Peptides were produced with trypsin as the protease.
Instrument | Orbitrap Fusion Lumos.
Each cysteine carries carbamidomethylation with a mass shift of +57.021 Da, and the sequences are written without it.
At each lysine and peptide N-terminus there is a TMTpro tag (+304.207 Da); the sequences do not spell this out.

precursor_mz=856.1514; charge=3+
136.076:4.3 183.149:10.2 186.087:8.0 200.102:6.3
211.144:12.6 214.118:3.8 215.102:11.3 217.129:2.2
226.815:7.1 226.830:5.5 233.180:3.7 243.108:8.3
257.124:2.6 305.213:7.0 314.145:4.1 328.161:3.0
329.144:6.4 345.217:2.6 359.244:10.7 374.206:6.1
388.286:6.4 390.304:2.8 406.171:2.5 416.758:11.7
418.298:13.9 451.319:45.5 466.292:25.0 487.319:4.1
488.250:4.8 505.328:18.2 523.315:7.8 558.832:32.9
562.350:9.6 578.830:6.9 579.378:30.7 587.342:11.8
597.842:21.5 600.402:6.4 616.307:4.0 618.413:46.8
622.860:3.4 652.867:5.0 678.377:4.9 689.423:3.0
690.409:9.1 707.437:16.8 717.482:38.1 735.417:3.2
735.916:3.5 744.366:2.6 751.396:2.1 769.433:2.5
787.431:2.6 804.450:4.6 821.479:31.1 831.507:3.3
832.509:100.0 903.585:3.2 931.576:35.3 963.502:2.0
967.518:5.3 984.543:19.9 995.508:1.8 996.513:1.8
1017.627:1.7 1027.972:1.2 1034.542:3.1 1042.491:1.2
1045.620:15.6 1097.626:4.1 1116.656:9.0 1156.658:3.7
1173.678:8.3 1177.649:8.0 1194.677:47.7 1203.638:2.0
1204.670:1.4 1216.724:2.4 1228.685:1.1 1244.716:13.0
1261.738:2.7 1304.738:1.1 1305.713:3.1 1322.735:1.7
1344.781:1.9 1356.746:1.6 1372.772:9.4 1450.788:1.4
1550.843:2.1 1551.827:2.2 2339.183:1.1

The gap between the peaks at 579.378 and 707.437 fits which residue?
The separation is 128.059, consistent with glutamine (Q) at residue mass 128.059.

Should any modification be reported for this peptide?
No, there is none to report.

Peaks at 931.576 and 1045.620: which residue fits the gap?
The interval measures 114.044 and matches asparagine (N), residue mass 114.043.

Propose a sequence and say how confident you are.
LSIVDVNAGAQPLYNQQK (confidence 0.99)

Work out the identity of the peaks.
136.076 = immonium Y | 183.149 = internal-PL-CO | 186.087 = internal-NA | 200.102 = internal-AQ | 211.144 = internal-PL | 214.118 = internal-VN | 215.102 = internal-VD | 243.108 = internal-NQ | 257.124 = internal-QQ | 305.213 = intact tag | 314.145 = internal-NAGA | 328.161 = internal-AGAQ | 329.144 = internal-DVN | 374.206 = internal-PLY | 390.304 = a(1) | 406.171 = internal-YNQ | 418.298 = b(1) | 451.319 = y(1) | 487.319 = b(2)-H2O | 488.250 = internal-PLYN | 505.328 = b(2) | 562.350 = y(2)-NH3 | 579.378 = y(2) | 597.842 = y(7)++ | 600.402 = b(3)-H2O | 616.307 = internal-PLYNQ | 618.413 = b(3) | 689.423 = y(3)-H2O | 690.409 = y(3)-NH3 | 707.437 = y(3) | 717.482 = b(4) | 744.366 = internal-PLYNQQ | 804.450 = y(4)-NH3 | 821.479 = y(4) | 832.509 = b(5) | 903.585 = a(6) | 931.576 = b(6) | 967.518 = y(5)-NH3 | 984.543 = y(5) | 1017.627 = a(7) | 1045.620 = b(7) | 1097.626 = y(6) | 1116.656 = b(8) | 1156.658 = b(9)-NH3 | 1173.678 = b(9) | 1177.649 = y(7)-NH3 | 1194.677 = y(7) | 1216.724 = a(10) | 1244.716 = b(10) | 1305.713 = y(8)-NH3 | 1322.735 = y(8) | 1344.781 = a(11) | 1372.772 = b(11) | 1450.788 = y(10)

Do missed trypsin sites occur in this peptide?
No missed sites.

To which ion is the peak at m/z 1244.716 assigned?
The peak at m/z 1244.716 is the ion b(10), which here means the first 10 residues (LSIVDVNAGA), charge 1+.

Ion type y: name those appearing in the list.
y1, y2, y3, y4, y5, y6, y7, y8 and y10.

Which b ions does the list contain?
b1, b2, b3, b4, b5, b6, b7, b8, b9, b10 and b11.